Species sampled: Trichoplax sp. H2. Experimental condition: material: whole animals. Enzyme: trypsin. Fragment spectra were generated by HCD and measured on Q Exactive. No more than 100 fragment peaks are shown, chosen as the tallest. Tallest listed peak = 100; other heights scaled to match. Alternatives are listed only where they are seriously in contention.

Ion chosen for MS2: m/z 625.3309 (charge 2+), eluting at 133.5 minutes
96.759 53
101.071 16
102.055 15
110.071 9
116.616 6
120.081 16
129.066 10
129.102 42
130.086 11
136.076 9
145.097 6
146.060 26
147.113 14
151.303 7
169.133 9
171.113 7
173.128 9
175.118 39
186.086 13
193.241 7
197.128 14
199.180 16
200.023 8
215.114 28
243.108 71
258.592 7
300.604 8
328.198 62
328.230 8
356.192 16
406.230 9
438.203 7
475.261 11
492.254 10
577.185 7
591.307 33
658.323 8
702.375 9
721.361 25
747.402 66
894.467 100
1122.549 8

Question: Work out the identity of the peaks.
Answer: 147.113 is y1 | 406.230 is y4 | 591.307 is y6 | 747.402 is y8 | 894.467 is y9 | 129.066 is b2 | 186.086 is b3 | 243.108 is b4 | 356.192 is b5 | 129.102 is y1-H2O | 130.086 is y1-NH3 | 101.071 is a2 | 215.114 is a4 | 328.198 is a5 | 171.113 is internal GI | 120.081 is Imm-F

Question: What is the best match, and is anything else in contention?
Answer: GAGGIFGVGQSTAK
Est. probability: 0.99
Runners-up: -

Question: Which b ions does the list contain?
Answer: b2, b3, b4 and b5.

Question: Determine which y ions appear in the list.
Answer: y1, y4, y6, y8 and y9.